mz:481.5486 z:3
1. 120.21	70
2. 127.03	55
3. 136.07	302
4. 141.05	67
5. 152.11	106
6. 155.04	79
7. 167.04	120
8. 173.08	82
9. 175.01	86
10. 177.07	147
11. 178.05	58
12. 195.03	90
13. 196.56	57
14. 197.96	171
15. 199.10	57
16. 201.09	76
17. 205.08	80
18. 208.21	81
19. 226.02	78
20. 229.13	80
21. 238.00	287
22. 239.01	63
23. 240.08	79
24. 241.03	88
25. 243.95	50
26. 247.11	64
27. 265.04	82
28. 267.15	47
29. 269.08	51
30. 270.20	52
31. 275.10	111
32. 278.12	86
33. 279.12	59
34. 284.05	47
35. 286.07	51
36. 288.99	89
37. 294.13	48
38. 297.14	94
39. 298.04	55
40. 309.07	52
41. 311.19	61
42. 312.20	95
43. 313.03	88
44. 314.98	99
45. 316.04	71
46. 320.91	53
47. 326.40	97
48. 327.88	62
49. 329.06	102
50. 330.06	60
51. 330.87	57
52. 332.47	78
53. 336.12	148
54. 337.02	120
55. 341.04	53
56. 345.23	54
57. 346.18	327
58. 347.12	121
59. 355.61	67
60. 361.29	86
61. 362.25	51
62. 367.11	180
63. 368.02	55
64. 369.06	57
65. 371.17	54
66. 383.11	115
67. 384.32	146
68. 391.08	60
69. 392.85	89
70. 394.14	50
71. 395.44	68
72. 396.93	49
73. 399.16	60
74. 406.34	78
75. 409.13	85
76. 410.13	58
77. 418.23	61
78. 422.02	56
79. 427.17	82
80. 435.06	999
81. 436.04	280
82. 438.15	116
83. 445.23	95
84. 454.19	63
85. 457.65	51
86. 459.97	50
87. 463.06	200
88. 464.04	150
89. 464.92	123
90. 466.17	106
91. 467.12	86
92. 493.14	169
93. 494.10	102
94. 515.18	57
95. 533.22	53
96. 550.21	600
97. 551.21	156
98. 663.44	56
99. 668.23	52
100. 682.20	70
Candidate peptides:
1. S[+79.9663]PAEVTDIGFGNR: 0.99
Share of listed intensity explained: 23%
Backbone bonds with an ion: 8 of 12
Source protein: Tyrosine-protein phosphatase non-receptor type 12 (Ptpn12, P35831)
Protein positions: 748-760
Species: Mus musculus
Observed mass: 1441.624 Da
Fragment annotation:
mz,ion
167.04,b2-H3PO4
175.01,y1
238.00,b3-H3PO4
265.04,b2
288.99,y2
329.06,y3-NH3
336.12,b3
346.18,y3
367.11,b4-H3PO4
368.02,b4-H3PO4 isotope
493.14,y4
550.21,y5
551.21,y5 isotope
663.44,y6

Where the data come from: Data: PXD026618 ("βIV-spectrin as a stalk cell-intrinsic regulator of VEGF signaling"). The sample under study is from Mus musculus. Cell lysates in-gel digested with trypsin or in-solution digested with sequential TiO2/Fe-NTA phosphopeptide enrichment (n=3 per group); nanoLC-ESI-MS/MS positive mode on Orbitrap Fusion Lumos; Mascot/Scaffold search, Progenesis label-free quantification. Conditions of this sample: material: endothelial cells; extract: phosphopeptide enrichment, TiO2. MS instrument: Orbitrap Fusion Lumos. MS2 resolution: low (0.5 m/z tolerance).